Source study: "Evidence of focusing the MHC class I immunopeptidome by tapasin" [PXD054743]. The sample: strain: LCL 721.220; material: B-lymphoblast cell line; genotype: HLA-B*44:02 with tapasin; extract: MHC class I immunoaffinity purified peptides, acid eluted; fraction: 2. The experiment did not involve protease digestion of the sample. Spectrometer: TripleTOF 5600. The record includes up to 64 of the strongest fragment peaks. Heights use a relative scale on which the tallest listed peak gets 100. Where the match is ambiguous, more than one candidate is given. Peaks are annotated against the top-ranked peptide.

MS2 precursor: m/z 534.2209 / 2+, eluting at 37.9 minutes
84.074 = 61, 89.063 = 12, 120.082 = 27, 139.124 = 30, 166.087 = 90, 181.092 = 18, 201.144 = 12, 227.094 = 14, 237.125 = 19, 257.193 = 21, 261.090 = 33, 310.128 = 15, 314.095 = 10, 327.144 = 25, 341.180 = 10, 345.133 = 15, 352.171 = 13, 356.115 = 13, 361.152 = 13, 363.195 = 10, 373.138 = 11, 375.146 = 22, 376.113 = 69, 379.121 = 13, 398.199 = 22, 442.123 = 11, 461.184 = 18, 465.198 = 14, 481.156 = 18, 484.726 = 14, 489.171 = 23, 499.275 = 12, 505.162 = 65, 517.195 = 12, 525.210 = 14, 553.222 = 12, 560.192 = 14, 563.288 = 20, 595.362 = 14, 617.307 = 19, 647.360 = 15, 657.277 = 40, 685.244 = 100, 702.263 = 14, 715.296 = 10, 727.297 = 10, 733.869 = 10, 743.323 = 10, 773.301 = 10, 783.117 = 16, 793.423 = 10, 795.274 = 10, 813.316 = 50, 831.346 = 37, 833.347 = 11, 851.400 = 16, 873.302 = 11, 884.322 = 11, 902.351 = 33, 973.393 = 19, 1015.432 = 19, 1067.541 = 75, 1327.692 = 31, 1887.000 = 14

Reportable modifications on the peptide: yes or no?
None to report.

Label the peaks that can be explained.
166.087 = y1, 237.125 = y2, 563.288 = y5, 261.090 = b2, 376.113 = b3, 505.162 = b4, 902.351 = b8, 685.244 = b6-18, 813.316 = b7-18, 525.210 = prec-18^2+, 120.082 = immonium F

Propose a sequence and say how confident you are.
MEDEPTQAF
Match confidence: 99%